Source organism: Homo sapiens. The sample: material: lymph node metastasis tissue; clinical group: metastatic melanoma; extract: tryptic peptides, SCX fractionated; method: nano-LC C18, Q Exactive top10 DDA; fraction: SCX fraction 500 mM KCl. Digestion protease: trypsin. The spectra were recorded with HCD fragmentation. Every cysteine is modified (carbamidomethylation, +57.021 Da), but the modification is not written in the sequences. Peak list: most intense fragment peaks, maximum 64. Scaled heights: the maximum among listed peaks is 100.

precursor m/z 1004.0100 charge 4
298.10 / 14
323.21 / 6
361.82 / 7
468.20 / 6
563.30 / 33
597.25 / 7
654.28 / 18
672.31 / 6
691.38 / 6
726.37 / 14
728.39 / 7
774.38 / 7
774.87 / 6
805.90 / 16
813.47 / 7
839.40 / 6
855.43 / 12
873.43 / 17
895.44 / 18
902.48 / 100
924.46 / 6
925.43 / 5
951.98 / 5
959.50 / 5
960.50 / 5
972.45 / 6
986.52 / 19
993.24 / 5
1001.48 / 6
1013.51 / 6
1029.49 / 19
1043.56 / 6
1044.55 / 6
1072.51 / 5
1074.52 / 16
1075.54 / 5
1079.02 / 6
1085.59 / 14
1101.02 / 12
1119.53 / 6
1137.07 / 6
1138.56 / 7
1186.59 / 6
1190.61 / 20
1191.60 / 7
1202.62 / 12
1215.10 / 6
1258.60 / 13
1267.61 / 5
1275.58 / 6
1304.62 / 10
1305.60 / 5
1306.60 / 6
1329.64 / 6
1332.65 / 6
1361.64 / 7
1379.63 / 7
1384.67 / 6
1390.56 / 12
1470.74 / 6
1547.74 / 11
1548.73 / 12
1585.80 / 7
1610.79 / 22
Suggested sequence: (+42.01)-QELNEPPKQSTSFLVLQEILESEEKGDPNKPSGFR (confidence 85%); anything else (confidence 15%)
Mods: acetylation on the N-terminus; Calculated mass: 4012.0066 Da; Precursor mass error: +1.1 ppm; Taxon: Homo sapiens; Neutral mass: 4012.011 Da; Residues whose order the peaks leave open: Q1-L14, L16-E18, L20-E21, S22-E24, G26-D27, P28-N29, P31-R35
Peak labels:
int(PPK) 323.21
y5+ 563.30
y6+ 691.38
y14++ 774.38
y16++ 895.44
y8+ 902.48
y17++ 951.98
b8-H2O+ 960.50
y10+ 1074.52
y20++ 1137.07
y21++ 1186.59
y11+ 1202.62
b23-H2O++ 1332.65
y14+ 1547.74
y14+ isotope 1548.73